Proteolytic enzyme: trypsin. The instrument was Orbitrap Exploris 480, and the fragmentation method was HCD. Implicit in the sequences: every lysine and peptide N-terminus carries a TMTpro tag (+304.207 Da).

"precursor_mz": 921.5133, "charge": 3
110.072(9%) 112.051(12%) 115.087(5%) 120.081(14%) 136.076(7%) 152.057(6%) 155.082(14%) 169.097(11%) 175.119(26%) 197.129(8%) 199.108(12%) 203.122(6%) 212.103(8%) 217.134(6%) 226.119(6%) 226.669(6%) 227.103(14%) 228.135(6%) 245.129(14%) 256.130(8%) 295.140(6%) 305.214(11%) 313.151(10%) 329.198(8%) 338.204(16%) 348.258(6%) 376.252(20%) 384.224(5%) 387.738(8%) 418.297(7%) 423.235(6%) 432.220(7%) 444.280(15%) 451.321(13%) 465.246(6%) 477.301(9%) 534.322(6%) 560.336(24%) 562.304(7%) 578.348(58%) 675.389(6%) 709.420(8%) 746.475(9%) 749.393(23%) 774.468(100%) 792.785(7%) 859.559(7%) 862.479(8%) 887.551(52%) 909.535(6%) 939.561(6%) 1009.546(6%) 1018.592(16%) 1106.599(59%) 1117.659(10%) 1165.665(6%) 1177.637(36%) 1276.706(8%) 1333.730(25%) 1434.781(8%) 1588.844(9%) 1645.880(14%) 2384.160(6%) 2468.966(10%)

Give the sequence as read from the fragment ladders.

Precursor m/z 921.5133, charge 3+, neutral mass 2761.518 Da.

Reading from the C-terminal end, the y series starts at water plus a proton (19.018):
y1 175.119: +156.101 = R
y3 432.220: +257.101 = maybe A + W, or E + Q; order not shown
y? 749.393: +317.173 = a gap (residues unknown)
y? 862.479: +113.086 = L/I
y? 1009.546: +147.067 = F
y? 1106.599: +97.053 = P
y? 1177.637: +71.038 = A
y? 1276.706: +99.069 = V
y? 1333.730: +57.024 = G
y? 1434.781: +101.051 = T
y? 1588.844: +154.063 = maybe G + P; order not shown
y? 1645.880: +57.036 = G
Step from the last y ion to MH+: 1116.65 = a gap (residues unknown)

The b ladder begins at 1.007 (a proton) and is read from the N-terminus:
b1 376.252: +375.245 = A with the terminal +304.21
b2 477.301: +101.049 = T
b3 578.348: +101.047 = T
b5 774.468: +196.120 = maybe P + V; order not shown
b6 887.551: +113.083 = L/I
b7 1018.592: +131.041 = M
b8 1117.659: +99.067 = V

Result: ATT[gap 196.120]LMVG[gap 154.063]TGVAPFL[gap 317.173][gap 257.101]R, incomplete where a mass is shown. Mass does not tell L from I, so L stands for either.

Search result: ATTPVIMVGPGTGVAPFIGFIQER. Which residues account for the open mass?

196.120 = PV (calculated 196.121)
154.063 = PG (calculated 154.074)
317.173 = GFI (calculated 317.174)
257.101 = QE (calculated 257.101)
Whole peptide: calculated 2761.516 Da, measured 2761.518.

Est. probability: 99%
Fragment ions: immonium F at 120.081, int(GP) at 155.082, int(AP) at 169.097, y1 at 175.119, int(PV) at 197.129, int(TP) at 199.108, int(GPG) at 212.103, int(PF-CO) at 217.134, int(GVA) at 228.135, int(PF) at 245.129, int(PGT) at 256.130, cleaved tag at 305.214, int(GPGT) at 313.151, a1 at 348.258, b1 at 376.252, y3 at 432.220, int(FIGF) at 465.246, b2 at 477.301, b3-H2O at 560.336, int(PFIGF) at 562.304, b3 at 578.348, int(PFIGFI) at 675.389, a5 at 746.475, y6 at 749.393, b5 at 774.468, a6 at 859.559, y7 at 862.479, b6 at 887.551, y8 at 1009.546, b7 at 1018.592, y9 at 1106.599, b8 at 1117.659, y10 at 1177.637, y11 at 1276.706, y12 at 1333.730, y13 at 1434.781, y15 at 1588.844, y16 at 1645.880